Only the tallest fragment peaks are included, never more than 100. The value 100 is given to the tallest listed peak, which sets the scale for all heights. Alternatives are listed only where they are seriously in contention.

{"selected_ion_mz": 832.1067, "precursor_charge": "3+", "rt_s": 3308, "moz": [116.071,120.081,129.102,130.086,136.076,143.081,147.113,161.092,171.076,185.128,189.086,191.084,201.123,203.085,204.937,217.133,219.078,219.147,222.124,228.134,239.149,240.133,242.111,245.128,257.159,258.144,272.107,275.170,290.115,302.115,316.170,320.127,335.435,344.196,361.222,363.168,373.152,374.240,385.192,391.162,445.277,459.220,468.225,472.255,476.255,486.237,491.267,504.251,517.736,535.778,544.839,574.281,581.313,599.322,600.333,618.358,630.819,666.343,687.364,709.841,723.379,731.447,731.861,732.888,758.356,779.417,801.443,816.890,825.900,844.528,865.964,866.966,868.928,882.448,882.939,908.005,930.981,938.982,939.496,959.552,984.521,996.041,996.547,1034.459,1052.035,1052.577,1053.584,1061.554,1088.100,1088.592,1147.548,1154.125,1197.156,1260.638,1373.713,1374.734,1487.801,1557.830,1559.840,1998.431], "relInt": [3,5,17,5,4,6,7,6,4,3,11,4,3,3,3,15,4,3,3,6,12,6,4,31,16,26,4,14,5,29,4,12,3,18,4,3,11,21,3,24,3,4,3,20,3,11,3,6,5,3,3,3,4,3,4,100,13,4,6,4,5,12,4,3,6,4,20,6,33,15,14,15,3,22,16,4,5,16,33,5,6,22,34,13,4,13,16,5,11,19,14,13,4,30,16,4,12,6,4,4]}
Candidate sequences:
1. TSMALLFEHRYSVDLLPFVQK, very strong, 99%
Elemental formula: C116H180N28O31S; Mass error: -4.3 ppm; Share of listed intensity explained: 70%; Source protein: Lactosylceramide alpha-2,3-sialyltransferase (ST3GAL5, Q9UNP4); Protein positions: 127-147
Peak annotations: 618.36 [y5], 996.55 [y16²⁺ M+1], 825.90 [b14²⁺], 939.50 [y15²⁺], 245.13 [internal PF], 302.12 [b3-H2O], 258.14 [y2-NH3], 391.16 [b4], 882.45 [b15²⁺], 996.04 [y16²⁺], 374.24 [y3], 801.44 [y13²⁺], 472.26 [internal PFVQ], 1088.59 [y18²⁺ M+1], 344.20 [internal PFV], 129.10 [y1-H2O], 257.16 [y2-H2O], 938.98 [b16²⁺], 217.13 [internal PF-CO], 844.53 [y7], 275.17 [y2], 865.96 [y14²⁺], 1052.58 [y17²⁺], 731.45 [y6], 320.13 [b3], 189.09 [b2], 373.15 [b4-H2O], 486.24 [b5-H2O], 1088.10 [y18²⁺], 147.11 [y1], 816.89 [b14-H2O²⁺], 161.09 [a2], 504.25 [b5], 228.13 [internal VQ], 930.98 [y15-NH3²⁺], 130.09 [y1-NH3], 120.08 [F immonium], 290.12 [internal SMA], 959.55 [y8], 191.08 [internal SM-CO], 709.84 [b12-H2O²⁺], 272.11 [internal SMA-H2O], 316.17 [internal MAL], 171.08 [b2-H2O], 219.08 [internal SM], 136.08 [Y immonium], 1052.04 [b18-H2O²⁺], 599.32 [b6-H2O], 476.26 [a5], 185.13 [internal AL], 363.17 [a4], 203.09 [internal MA], 445.28 [internal ALLF]

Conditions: Sample organism: Homo sapiens. Digestion of the proteins employed trypsin. Fragmentation used: HCD.